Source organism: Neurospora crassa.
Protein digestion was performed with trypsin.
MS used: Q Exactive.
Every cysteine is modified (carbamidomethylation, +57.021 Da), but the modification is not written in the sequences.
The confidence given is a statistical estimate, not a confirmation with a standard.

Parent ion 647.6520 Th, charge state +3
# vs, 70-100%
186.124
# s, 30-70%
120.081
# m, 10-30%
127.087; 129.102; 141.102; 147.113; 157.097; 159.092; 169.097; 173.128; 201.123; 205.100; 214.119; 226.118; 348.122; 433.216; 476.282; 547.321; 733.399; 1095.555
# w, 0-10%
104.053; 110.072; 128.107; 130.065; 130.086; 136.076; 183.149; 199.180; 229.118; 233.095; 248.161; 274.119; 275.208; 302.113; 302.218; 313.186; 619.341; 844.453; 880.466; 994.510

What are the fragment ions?
147.113 → y1+ +K
275.208 → y2+ +K
476.282 → y4+ +SN
547.321 → y5+ +A
733.399 → y6+ +W
880.466 → y7+ +F
994.510 → y8+ +N
1095.555 → y9+ +T
214.119 → b2+ +NV
313.186 → b3+ +V
129.102 → y1-H2O+
130.086 → y1-NH3+
186.124 → a2+
173.128 → int. VT-CO
201.123 → int. VT
205.100 → int. TM-CO
233.095 → int. TM
274.119 → int. DW-CO
302.113 → int. DW
348.122 → int. TMD
104.053 → Imm-M
120.081 → Imm-F
159.092 → Imm-W

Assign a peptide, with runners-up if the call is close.
NVVTMDWTNFWASNKK
How sure: 99%

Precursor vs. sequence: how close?
The error is +4.7 ppm, given a calculated m/z of 647.6490.

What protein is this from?
glutamate--tRNA ligase (NCU08894, Q1K698), residues 409 to 424.

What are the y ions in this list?
y1, y2, y4, y5, y6, y7, y8 and y9.